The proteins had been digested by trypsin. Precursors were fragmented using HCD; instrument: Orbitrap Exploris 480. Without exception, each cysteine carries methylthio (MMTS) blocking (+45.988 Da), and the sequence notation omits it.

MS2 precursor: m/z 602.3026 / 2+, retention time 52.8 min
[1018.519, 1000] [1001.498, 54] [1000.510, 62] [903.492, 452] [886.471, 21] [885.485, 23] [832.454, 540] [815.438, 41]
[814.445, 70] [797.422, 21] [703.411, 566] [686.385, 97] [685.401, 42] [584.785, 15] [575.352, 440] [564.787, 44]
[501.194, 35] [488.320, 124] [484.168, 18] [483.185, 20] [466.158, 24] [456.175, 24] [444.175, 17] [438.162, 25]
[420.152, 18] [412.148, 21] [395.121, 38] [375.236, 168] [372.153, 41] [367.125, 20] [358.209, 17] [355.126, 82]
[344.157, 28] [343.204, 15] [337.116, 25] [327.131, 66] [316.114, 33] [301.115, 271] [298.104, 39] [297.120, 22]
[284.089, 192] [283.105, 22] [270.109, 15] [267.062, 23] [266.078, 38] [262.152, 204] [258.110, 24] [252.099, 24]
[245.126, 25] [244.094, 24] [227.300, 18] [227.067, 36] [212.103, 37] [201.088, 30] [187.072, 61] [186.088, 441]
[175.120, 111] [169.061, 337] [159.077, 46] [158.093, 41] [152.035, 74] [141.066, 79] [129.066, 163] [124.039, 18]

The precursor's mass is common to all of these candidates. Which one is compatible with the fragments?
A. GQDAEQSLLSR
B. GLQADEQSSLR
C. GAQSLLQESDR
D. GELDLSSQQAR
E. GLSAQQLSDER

The peptide is GQDAEQSLLSR (A). Matched b and y ions per candidate: 13 for A, 2 for B, 3 for C, 2 for D and 1 for E.

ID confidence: 0.99
Ion assignments: 175.120 y1 | 262.152 y2 | 375.236 y3 | 488.320 y4 | 575.352 y5 | 703.411 y6 | 832.454 y7 | 903.492 y8 | 1018.519 y9 | 186.088 b2 | 301.115 b3 | 372.153 b4 | 501.194 b5 | 245.126 y2-NH3 | 358.209 y3-NH3 | 685.401 y6-H2O | 686.385 y6-NH3 | 343.204 y6-H2O(2+) | 814.445 y7-H2O | 885.485 y8-H2O | 886.471 y8-NH3 | 1000.510 y9-H2O | 1001.498 y9-NH3 | 564.787 y10-H2O(2+) | 169.061 b2-NH3 | 283.105 b3-H2O | 284.089 b3-NH3 | 355.126 b4-NH3 | 483.185 b5-H2O | 484.168 b5-NH3 | 158.093 a2 | 344.157 a4 | 159.077 int DA-CO | 187.072 int DA | 201.088 int AE | 244.094 int QD | 258.110 int EQ | 298.104 int DAE-H2O | 316.114 int DAE | 444.175 int QDAE